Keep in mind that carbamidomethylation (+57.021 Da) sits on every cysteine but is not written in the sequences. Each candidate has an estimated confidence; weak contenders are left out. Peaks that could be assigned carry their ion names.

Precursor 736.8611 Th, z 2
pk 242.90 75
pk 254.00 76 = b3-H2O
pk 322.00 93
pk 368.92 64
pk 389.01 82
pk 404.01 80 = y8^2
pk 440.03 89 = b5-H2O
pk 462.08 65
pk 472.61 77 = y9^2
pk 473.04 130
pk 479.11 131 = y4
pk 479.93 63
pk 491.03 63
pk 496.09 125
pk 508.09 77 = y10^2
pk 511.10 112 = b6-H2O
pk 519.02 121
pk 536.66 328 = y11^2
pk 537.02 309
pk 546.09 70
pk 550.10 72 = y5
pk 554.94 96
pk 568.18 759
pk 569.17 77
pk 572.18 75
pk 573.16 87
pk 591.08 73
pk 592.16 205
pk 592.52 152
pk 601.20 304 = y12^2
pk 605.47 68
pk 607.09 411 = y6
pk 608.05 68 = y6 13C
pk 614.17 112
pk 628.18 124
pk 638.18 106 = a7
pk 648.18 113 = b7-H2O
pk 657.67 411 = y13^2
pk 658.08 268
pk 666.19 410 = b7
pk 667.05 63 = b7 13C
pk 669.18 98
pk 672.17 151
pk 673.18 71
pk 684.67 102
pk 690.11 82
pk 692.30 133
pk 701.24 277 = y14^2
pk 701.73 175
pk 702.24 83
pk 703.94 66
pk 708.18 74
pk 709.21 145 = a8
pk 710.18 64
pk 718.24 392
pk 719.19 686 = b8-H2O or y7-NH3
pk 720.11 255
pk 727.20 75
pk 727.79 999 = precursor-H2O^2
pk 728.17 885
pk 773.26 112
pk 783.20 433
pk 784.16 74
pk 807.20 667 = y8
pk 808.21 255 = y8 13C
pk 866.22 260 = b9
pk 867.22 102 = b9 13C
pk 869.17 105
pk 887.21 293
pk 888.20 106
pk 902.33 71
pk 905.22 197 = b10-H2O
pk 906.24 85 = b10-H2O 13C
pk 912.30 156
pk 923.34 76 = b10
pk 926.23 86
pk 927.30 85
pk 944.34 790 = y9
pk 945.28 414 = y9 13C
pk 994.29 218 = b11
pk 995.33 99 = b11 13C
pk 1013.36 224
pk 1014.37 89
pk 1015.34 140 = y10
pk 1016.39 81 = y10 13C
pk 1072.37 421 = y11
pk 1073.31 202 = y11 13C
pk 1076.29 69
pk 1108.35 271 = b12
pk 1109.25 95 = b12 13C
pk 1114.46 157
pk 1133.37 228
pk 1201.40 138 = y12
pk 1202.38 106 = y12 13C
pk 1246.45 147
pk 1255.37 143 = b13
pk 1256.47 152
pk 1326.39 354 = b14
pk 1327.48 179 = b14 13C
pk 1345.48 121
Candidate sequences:
1. ASLEGAHAEGANFAK, 99%
Modifications: none
Neutral mass: 1471.708 Da
Order taken from the database: A8-E9

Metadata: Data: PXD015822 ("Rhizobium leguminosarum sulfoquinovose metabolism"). The material is from Rhizobium cf. leguminosarum. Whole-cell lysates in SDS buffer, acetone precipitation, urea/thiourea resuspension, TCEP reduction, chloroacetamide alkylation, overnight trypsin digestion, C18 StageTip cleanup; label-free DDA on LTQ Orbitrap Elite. Conditions of this sample: material: whole cell lysate; treatment: sulfoquinovose. Protease used: trypsin. MS2 spectra: CID, acquired on LTQ Orbitrap Elite. The fragment scans are low resolution (about ±0.5 m/z).